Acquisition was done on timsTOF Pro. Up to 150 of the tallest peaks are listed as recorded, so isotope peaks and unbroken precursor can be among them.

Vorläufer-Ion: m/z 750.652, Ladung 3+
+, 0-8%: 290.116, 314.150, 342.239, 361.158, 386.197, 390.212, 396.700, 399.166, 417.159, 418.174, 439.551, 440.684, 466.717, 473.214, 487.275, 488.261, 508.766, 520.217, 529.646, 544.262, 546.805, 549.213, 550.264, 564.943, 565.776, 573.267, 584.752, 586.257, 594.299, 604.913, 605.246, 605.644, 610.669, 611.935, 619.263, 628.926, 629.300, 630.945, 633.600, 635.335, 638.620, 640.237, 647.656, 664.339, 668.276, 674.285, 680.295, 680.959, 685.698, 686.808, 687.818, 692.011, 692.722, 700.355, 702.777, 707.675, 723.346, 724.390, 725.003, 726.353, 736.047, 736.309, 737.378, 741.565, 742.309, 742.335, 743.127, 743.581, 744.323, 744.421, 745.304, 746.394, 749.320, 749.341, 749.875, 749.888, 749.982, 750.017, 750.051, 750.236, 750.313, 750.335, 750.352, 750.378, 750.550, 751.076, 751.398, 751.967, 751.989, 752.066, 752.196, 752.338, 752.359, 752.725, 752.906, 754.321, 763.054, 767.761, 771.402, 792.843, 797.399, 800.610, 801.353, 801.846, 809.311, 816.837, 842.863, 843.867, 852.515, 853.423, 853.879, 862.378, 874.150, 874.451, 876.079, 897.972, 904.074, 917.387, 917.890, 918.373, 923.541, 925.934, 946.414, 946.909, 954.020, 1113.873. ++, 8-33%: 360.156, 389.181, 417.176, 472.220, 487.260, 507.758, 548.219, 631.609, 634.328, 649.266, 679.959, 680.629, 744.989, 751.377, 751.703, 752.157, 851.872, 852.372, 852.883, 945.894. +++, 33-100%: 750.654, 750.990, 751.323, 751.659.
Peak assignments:
390.212: y3 +TNR
487.260: y4 +P
634.328: y5 +F
771.402: y6 +H
386.197: y6²⁺
507.758: y8²⁺ +KD
629.300: y10²⁺ +QD
686.808: y11²⁺ +D
744.323: y12²⁺ +D
801.353: y13²⁺ +N
851.872: y14²⁺ +T
917.387: y15²⁺ +M
945.894: y16²⁺ +G
679.959: y17³⁺ +F
360.156: b3 +[-17.0265]-QTF
417.176: b4 +G
548.219: b5 +M
649.266: b6 +T
792.843: y13-NH3²⁺
842.863: y14-H2O²⁺
399.166: b4-H2O
745.304: b7-H2O
389.181: a4
520.217: a5
744.989: parent-NH3³⁺
750.654: parent³⁺
290.116: int. GMT
488.261: y4 iso1
635.335: y5 iso1
680.295: y17³⁺ iso1
680.629: y17³⁺ iso2
680.959: y17³⁺ iso3
750.990: parent³⁺ iso1
751.323: parent³⁺ iso2
751.659: parent³⁺ iso3
852.372: y14²⁺ iso1
917.890: y15²⁺ iso1
Interpretation: [-17.0265]-QTFGMTNDDQDKDHFPTNR
Est. probability: 0.99
Mods: cyclisation to pyroglutamate on the N-terminus | Share of listed intensity explained: 54% | Bonds covered: 13 of 18 | Protein's organism: Cicer arietinum | Measured neutral mass: 2248.934 Da | Stretches of unproven order: Q1-T2, Q10-D11, K12-D13, T17-R19